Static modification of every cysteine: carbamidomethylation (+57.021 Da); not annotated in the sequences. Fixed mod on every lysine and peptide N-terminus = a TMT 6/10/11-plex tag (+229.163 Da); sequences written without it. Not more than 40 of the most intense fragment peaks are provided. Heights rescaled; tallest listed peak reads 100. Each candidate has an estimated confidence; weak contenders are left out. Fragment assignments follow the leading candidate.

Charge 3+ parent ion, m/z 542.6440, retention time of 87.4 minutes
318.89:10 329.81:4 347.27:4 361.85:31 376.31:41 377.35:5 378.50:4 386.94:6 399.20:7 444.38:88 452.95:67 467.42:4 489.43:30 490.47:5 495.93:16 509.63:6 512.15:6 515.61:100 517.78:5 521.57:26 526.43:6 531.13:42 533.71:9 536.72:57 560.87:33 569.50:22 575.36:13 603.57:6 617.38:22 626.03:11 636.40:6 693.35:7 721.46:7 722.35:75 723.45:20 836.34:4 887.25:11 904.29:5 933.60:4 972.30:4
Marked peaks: y1 +K = 376.31; y2 +L = 489.43; y3 +M[Oxidation] = 636.40; y3++ = 318.89; y4 +G = 693.35; y4++ = 347.27; y6++ +PN = 452.95; y7++ +M[Oxidation] = 526.43; b3 +VFV = 575.36; b4 +M[Oxidation] = 722.35; b4++ = 361.85; b6 +PN = 933.60; b6++ = 467.42; b7++ +G = 495.93; b8++ +M[Oxidation] = 569.50; b9++ +L = 626.03; precursor-H2O+++ = 536.72; y1 isotope = 377.35; y2 isotope = 490.47; b4 isotope = 723.45
Top candidate: VFVM[Oxidation]PNGM[Oxidation]LK 0.99
Modified residues: oxidation on M4 and oxidation on M8 | Calculated mass: 1624.9087 Da | Error: +0.9 ppm | Intensity explained: 52% | Protein match: Proteasome activator complex subunit 3 (PSME3, P61289) | Protein's organism: Homo sapiens | Measured neutral mass: 1624.910 Da | Residues whose order the peaks leave open: V1-V3, P5-N6

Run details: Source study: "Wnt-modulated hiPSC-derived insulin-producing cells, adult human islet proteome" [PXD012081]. The sample material stems from Homo sapiens. The sample: run type: fraction series; material: hiPSC-derived pancreatic endocrine cells and adult pancreatic islets (mixed in TMT pool); extract: basic pH reversed-phase peptide fraction. The peptides come from proteins digested with trypsin. MS instrument: Orbitrap Fusion | fragmentation: CID. Low-resolution MS/MS; allow 0.5 m/z on fragment masses.